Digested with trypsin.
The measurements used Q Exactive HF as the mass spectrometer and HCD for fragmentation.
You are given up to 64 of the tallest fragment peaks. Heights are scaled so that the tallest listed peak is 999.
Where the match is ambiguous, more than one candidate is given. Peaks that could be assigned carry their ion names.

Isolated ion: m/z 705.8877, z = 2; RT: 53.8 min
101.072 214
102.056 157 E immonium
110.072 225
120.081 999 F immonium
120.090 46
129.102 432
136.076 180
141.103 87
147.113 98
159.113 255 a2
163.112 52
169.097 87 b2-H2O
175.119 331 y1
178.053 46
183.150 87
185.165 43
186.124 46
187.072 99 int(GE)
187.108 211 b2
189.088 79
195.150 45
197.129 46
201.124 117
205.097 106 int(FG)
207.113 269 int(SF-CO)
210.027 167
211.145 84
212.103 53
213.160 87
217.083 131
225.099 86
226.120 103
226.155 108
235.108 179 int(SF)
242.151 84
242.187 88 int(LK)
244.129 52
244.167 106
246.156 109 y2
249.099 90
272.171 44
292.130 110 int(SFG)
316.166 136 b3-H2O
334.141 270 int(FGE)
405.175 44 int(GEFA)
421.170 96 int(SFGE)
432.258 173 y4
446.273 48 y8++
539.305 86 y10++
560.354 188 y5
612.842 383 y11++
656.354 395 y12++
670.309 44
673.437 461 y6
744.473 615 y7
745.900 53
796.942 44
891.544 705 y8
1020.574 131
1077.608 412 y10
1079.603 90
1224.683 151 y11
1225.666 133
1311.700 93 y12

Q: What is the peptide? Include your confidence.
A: VSFGEFALKSVAR
Probability: 0.99

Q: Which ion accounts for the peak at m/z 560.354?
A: The m/z 560.354 peak is y5, meaning the last 5 residues (KSVAR), charge 1+.

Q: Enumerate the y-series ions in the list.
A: y1, y2, y4, y5, y6, y7, y8, y10, y11 and y12.

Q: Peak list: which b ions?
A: b2.

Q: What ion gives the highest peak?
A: The ion F immonium accounts for m/z 120.081: the immonium ion of phenylalanine.